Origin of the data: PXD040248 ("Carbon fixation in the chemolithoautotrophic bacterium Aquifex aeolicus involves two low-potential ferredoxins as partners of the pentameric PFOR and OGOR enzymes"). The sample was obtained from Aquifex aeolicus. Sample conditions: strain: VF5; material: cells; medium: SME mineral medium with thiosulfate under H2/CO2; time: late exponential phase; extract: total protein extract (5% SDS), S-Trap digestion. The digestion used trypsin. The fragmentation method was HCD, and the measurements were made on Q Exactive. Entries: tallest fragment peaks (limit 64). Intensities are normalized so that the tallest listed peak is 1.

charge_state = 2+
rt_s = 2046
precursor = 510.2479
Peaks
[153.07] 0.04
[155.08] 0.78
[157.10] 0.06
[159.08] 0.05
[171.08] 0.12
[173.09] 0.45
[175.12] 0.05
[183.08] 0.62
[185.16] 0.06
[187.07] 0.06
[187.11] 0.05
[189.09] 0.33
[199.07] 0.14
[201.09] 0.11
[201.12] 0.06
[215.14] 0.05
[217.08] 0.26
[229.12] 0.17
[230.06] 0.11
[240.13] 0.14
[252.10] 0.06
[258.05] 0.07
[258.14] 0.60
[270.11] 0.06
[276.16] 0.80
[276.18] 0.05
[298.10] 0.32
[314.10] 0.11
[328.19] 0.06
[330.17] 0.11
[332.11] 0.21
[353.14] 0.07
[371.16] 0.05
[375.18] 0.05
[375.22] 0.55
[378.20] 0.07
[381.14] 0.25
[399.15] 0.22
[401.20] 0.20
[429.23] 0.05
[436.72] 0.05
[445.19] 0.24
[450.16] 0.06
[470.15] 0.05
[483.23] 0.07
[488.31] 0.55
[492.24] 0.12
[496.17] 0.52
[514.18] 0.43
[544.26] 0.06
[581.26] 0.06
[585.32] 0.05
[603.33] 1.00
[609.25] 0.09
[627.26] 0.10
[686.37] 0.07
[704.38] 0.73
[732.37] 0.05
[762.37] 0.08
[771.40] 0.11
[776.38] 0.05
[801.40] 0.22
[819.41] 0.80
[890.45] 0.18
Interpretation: EADTDLVEK (confidence 0.99)
Modified residues: none; Formula: C42H70N10O19; Error: -0.6 ppm; Explained intensity: 74%; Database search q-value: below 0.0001; Source protein: Probable inorganic carbon transporter subunit DabA (dabA, O67026); Location: 119-127; Species: Aquifex aeolicus; Neutral mass: 1018.481 Da; Residues whose order the peaks leave open: E8-K9
Fragment matches: 276.16 = y2, 375.22 = y3, 488.31 = y4, 603.33 = y5, 704.38 = y6, 819.41 = y7, 890.45 = y8, 201.09 = b2, 258.14 = y2-H2O, 585.32 = y5-H2O, 686.37 = y6-H2O, 801.40 = y7-H2O, 401.20 = y7-H2O++, 436.72 = y8-H2O++, 183.08 = b2-H2O, 298.10 = b3-H2O, 399.15 = b4-H2O, 514.18 = b5-H2O, 627.26 = b6-H2O, 173.09 = a2, 159.08 = internal AD-CO, 187.07 = internal AD, 189.09 = internal DT-CO, 199.07 = internal DT-H2O, 201.12 = internal DL-CO, 217.08 = internal DT, 229.12 = internal DL, 314.10 = internal DTD-H2O, 328.19 = internal DLV, 330.17 = internal TDL, 332.11 = internal DTD, 429.23 = internal TDLV, 445.19 = internal DTDL